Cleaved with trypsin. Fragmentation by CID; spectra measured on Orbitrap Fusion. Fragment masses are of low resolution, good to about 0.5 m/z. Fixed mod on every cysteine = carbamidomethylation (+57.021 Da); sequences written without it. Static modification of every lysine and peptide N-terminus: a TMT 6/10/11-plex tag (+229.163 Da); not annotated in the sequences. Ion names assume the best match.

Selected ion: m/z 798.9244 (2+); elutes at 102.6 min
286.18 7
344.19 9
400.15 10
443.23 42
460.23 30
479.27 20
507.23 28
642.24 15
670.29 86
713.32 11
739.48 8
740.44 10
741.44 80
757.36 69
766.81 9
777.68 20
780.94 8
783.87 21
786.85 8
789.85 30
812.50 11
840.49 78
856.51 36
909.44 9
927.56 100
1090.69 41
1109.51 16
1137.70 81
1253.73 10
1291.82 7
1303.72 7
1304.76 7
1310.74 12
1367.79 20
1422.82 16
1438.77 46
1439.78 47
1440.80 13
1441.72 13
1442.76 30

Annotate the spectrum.
460.23,y4
757.36,y7 +SPL
856.51,y8 +V
927.56,y9 +A
1090.69,y10 +Y
1253.73,y11 +Y
1310.74,y12 +G
344.19,b2 +GG
507.23,b3 +Y
741.44,b5 +YA
840.49,b6 +V
1137.70,b9 +SPL
1291.82,b11 +PG
1422.82,b12 +M
443.23,y4-NH3
739.48,y7-H2O
740.44,y7-NH3
909.44,b7-H2O
479.27,a3
642.24,a4
713.32,a5
812.50,a6
670.29,b4 or y6
789.85,precursor-H2O(2+)

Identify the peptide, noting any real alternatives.
GGYYAVSPLPGMR (99%)

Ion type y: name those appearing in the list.
y4, y7, y8, y9, y10, y11 and y12.

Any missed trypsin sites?
There are none.

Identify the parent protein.
Smpdl3a protein (PAPYR_9755, A0ABQ8U7H0), residues 196 to 208.